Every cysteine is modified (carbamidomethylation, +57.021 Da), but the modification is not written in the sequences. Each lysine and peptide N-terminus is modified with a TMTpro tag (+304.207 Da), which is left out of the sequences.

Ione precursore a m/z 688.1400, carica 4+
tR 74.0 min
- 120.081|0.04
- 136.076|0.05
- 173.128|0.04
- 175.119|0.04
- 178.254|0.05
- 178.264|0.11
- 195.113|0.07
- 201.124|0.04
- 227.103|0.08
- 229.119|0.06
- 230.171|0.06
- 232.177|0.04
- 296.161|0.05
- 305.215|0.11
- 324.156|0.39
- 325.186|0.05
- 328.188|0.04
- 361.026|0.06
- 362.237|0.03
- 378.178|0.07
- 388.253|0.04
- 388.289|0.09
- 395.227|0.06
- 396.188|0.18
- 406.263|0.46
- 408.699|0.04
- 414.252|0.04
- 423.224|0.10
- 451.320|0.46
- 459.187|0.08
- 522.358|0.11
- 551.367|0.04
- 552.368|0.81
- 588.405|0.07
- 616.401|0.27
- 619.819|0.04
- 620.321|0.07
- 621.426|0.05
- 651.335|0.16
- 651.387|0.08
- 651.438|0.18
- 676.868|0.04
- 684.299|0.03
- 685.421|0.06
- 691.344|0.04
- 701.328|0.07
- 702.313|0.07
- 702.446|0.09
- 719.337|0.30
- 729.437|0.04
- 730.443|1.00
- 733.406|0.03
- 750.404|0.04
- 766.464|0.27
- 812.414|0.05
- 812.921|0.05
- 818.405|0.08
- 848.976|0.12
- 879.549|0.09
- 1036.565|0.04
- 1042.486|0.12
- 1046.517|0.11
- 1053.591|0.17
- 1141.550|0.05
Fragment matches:
173.128: int. VT-CO
195.113: int. PP
201.124: int. VT
227.103: int. PE
229.119: int. EV
305.215: intact tag
324.156: int. PPE
325.186: int. PLN
328.188: int. VLD
396.188: int. PPSN
406.263: b(1)
423.224: int. PPEV
451.320: y(1)
552.368: y(2)
588.405: a(3)
616.401: b(3)
651.335: int. PPEVLD
651.387: y(9)++
651.438: y(3)
702.446: a(4)
730.443: b(4)
766.464: y(4)
848.976: y(13)++
879.549: y(5)
1036.565: b(7)-NH3
1053.591: b(7)
Match: TPLNPPEPPSNPPEVLDVTK, probability 0.99
Mods: only the fixed ones
Elemental formula: C112[13C]14H203N25[15N]4O38
Explained intensity: 69%
Protein's organism: Mus musculus
Observed mass: 2748.531 Da
Residues whose order the peaks leave open: P2-L3, P5-E7, P8-N11, P12-V15

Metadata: Source organism: Mus musculus. Experimental condition: material: heart. The digest was prepared with trypsin. MS/MS on Orbitrap Fusion Lumos, fragmentation by HCD.